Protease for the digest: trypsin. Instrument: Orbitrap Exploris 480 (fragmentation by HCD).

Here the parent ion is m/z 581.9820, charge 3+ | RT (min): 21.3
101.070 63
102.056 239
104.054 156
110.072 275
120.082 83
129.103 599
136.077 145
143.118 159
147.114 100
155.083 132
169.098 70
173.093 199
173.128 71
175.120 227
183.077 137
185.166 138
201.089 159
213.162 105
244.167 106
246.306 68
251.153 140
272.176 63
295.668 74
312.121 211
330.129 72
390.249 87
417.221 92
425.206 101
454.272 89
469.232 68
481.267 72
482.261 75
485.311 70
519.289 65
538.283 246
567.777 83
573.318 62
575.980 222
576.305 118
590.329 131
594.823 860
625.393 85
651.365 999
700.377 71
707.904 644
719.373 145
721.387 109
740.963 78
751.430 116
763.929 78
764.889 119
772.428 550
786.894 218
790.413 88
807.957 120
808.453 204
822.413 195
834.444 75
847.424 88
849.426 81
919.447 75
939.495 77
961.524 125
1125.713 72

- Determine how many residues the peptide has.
  It has 15 residues.

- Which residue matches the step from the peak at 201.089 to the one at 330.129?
  The interval measures 129.040 and matches glutamate (E), residue mass 129.043.

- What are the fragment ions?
  - y1 +R, 175.12
- y3 +SK, 390.25
- y4 +E, 519.29
- y5 +A, 590.33
- y5++, 295.67
- y6 +E, 719.37
- y7 +A, 790.41
- y8 +E, 919.45
- y9++ +R, 538.28
- y10++ +I, 594.82
- y11++ +I, 651.37
- y12++ +L, 707.90
- y13++ +E, 772.43
- y14++ +A, 807.96
- b2 +EA, 201.09
- b3 +E, 330.13
- y13-NH3++, 763.93
- b2-H2O, 183.08
- b3-H2O, 312.12
- b4-H2O, 425.21
- b7-NH3, 808.45
- a1, 102.06
- a2, 173.09
- prec-H2O+++, 575.98
- prec-NH3+++, 576.31

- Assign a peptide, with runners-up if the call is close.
  1) EAELIIREAEAESKR - confident, 99%

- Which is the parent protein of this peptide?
  DivIVA family (DEACI_0171, A0A8S0X6X7), residues 88 to 102.

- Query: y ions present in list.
  y1, y3, y4, y5, y6, y7, y8, y9, y10, y11, y12, y13 and y14.

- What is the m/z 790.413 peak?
  mz=790.413; ion=y7; description=the last 7 residues (AEAESKR), charge 1+